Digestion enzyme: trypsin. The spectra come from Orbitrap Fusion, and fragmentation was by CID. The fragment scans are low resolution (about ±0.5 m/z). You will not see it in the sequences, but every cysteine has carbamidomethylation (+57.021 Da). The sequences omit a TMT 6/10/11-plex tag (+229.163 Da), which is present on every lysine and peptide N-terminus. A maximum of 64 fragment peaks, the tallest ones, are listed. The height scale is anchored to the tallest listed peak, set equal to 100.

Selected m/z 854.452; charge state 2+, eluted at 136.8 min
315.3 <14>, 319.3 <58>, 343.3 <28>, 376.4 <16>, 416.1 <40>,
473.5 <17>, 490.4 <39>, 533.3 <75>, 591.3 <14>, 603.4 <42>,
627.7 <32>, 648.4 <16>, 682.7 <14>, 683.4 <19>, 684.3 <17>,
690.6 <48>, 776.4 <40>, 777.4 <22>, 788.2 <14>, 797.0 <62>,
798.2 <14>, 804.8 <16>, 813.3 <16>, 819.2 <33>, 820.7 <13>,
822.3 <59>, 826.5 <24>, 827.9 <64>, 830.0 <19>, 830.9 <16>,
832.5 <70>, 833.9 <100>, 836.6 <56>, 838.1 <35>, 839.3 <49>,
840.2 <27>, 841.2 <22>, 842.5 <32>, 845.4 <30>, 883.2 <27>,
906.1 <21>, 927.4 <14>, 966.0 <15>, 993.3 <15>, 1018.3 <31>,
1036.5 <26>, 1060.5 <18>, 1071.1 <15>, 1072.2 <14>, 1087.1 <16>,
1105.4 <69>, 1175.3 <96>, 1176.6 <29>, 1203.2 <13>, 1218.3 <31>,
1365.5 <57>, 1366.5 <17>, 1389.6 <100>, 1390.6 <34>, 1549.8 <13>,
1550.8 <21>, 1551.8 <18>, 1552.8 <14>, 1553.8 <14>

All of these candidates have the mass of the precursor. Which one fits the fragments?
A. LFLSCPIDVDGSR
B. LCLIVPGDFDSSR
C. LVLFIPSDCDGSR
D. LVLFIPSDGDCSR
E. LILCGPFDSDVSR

Answer: A
How many b and y ions match? 15 for A, 5 for B, 5 for C, 3 for D and 5 for E.

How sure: 0.99
Explained peaks:
319.3 y3
533.3 y5
648.4 y6
1018.3 y9
1105.4 y10
1218.3 y11
1365.5 y12
683.4 y12++
343.3 b1
490.4 b2
603.4 b3
1060.5 b7
1175.3 b8
1389.6 b10
832.5 b5-H2O
315.3 a1
822.3 a5
845.4 p-H2O++
1366.5 y12 M+1
1390.6 b10 M+1